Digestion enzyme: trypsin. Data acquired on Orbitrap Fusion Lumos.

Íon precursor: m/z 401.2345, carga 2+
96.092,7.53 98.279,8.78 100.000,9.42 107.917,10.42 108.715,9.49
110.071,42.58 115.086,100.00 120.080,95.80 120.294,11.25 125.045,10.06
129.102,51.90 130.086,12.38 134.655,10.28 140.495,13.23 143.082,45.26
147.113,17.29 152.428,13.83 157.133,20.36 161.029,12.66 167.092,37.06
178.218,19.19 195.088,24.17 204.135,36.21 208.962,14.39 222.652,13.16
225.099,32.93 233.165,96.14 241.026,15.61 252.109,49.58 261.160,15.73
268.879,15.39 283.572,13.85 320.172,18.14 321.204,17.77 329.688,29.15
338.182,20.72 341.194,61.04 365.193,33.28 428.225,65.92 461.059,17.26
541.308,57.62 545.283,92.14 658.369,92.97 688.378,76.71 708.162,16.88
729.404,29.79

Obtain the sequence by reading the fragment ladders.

With m/z 401.2345 and charge 2+, the precursor has a neutral mass of 800.454 Da.

Beginning at water plus a proton (19.018), read the y ions from the C-terminus:
y1 147.113: +128.095 = K
y2 204.135: +57.022 = G
y3 341.194: +137.059 = H
y4 428.225: +87.031 = S
y5 541.308: +113.083 = L/I
y6 688.378: +147.070 = F
MH+ exceeds the last y ion by 113.08, corresponding to L/I

Peptide match IFISHGK; calc. mass 800.454 Da. Caveat: nothing in these steps tells L from I.

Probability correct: 99%
Annotated peaks:
mz,ion
110.071,immonium H
120.080,immonium F
129.102,y1-H2O
130.086,y1-NH3
147.113,y1
204.135,y2
233.165,a2
261.160,b2
320.172,internal ISH-H2O
338.182,internal ISH
341.194,y3
428.225,y4
541.308,y5
688.378,y6